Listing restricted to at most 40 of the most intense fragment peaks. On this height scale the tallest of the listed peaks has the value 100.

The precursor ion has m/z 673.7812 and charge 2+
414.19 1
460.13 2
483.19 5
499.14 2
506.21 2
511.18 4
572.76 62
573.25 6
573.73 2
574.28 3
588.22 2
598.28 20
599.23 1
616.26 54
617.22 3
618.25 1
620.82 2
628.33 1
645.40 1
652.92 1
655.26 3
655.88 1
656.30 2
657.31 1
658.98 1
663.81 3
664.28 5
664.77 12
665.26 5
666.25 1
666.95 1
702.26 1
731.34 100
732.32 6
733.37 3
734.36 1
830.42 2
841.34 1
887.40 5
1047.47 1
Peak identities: 731.34 [y6] | 887.40 [y8 +GV] | 572.76 [y10^2+ +PC[Carbamidomethyl]] | 598.28 [b6-18] | 616.26 [b6 or y5-18] | 664.77 [p-18^2+] | 599.23 [b6-18 iso1] | 732.32 [y6 iso1]
First choice: DSPC[Carbamidomethyl]GVPQNC[Carbamidomethyl]GR
Assignment confidence: high
Mods: carbamidomethylation on C4 and carbamidomethylation on C10 | Calculated monoisotopic mass: 1345.5503 Da | Precursor neutral mass: 1345.548 Da | Residues whose order the peaks leave open: D1-S2, P3-C4, G5-V6, P7-R12

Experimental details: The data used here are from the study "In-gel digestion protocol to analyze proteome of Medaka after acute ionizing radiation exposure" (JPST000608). Protein cleavage by trypsin. MS2 resolution: low (0.5 m/z tolerance).